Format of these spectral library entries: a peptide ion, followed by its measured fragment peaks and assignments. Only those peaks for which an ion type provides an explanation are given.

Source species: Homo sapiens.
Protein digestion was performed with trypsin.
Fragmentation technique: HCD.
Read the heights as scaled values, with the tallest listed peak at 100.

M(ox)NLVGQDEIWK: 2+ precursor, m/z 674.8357
129.10 = 13 <y1-H2O>
130.09 = 18 <y1-NH3>
147.11 = 20 <y1>
159.09 = 12 <Imm-W>
198.09 = 19 <b2-CH4SO>
245.06 = 42 <b2-NH3>
262.09 = 100 <b2>
311.17 = 27 <b3-CH4SO>
316.17 = 13 <y2-NH3>
327.20 = 8 <int. NLV>
333.19 = 60 <y2>
357.16 = 8 <b3-H2O>
375.17 = 82 <b3>
429.22 = 10 <y7-H2O²⁺>
430.16 = 7 <int. GQDE>
575.33 = 13 <y4>
690.35 = 17 <y5>
875.43 = 58 <y7>
974.50 = 42 <y8>
1087.58 = 8 <y9>
ID confidence: very high

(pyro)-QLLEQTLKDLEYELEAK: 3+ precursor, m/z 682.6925
129.10 = 28 <y1-H2O>
130.09 = 7 <y1-NH3>
136.08 = 29 <Imm-Y>
147.11 = 10 <y1>
197.13 = 10 <a2>
200.14 = 3 <y2-H2O>
201.12 = 10 <y2-NH3>
215.14 = 12 <int. TL>
218.15 = 36 <y2>
225.12 = 7 <b2>
240.10 = 6 <int. EQ-H2O>
243.13 = 48 <int. LE>
258.11 = 8 <int. EQ>
265.12 = 9 <int. EY-CO>
293.11 = 16 <int. EY>
310.21 = 12 <a3>
314.17 = 2 <int. LEA>
329.18 = 16 <y3-H2O>
338.21 = 32 <b3>
347.19 = 16 <y3>
353.18 = 3 <int. LEQ-H2O>
357.21 = 5 <int. LKD>
358.16 = 3 <int. DLE>
371.19 = 6 <int. LEQ>
458.26 = 9 <int. TLKD>
460.28 = 38 <y4>
467.25 = 10 <b4>
486.26 = 9 <int. KDLE>
535.24 = 3 <int. LEYE>
571.31 = 6 <y5-H2O>
589.32 = 31 <y5>
595.31 = 2 <b5>
678.34 = 21 <b6-H2O>
696.35 = 15 <b6>
752.38 = 100 <y6>
791.43 = 16 <b7-H2O>
809.44 = 3 <b7>
854.94 = 5 <y14²⁺>
863.41 = 9 <y7-H2O>
881.43 = 52 <y7>
994.50 = 5 <y8>
1052.56 = 68 <b9>
1109.55 = 10 <y9>
1165.64 = 10 <b10>
1294.69 = 8 <b11>
ID confidence: very high

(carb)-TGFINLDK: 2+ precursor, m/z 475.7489
120.08 = 100 <Imm-F>
129.10 = 28 <y1-H2O>
130.09 = 10 <y1-NH3>
145.06 = 20 <b1>
147.11 = 22 <y1>
177.10 = 11 <int. GF-CO>
184.07 = 18 <b2-H2O>
200.14 = 8 <int. IN-CO>
201.12 = 19 <int. LD-CO>
202.08 = 7 <b2>
205.10 = 5 <int. GF>
228.13 = 32 <int. IN>
229.12 = 5 <int. LD>
233.16 = 16 <int. FI-CO>
244.13 = 4 <y2-H2O>
261.16 = 6 <int. FI>
262.14 = 42 <y2>
318.18 = 5 <int. GFI>
321.15 = 9 <a3>
341.22 = 5 <int. INL>
343.16 = 7 <int. NLD>
349.15 = 7 <b3>
375.22 = 27 <y3>
432.22 = 8 <int. GFIN>
456.24 = 4 <int. INLD>
472.24 = 15 <y4-NH3>
489.26 = 65 <y4>
602.35 = 69 <y5>
749.41 = 33 <y6>
806.44 = 73 <y7>
ID confidence: very high

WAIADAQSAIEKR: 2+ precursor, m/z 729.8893
101.07 = 11 <Imm-Q>
102.06 = 7 <Imm-E>
157.13 = 9 <int. AI-CO>
159.09 = 48 <Imm-W>
175.12 = 24 <y1>
185.13 = 9 <int. AI>
230.13 = 35 <a2>
258.12 = 100 <b2>
300.16 = 7 <int. IAD>
303.21 = 15 <y2>
371.21 = 19 <b3>
432.26 = 8 <y3>
451.76 = 6 <y8²⁺>
509.27 = 6 <y9²⁺>
544.79 = 16 <y10²⁺>
545.34 = 5 <y4>
601.33 = 29 <y11²⁺>
616.38 = 10 <y5>
636.85 = 13 <y12²⁺>
703.41 = 27 <y6>
721.38 = 12 <prec-NH3²⁺>
831.47 = 19 <y7>
902.51 = 32 <y8>
1017.53 = 40 <y9>
1088.57 = 65 <y10>
1201.66 = 28 <y11>
1272.70 = 8 <y12>
ID confidence: very high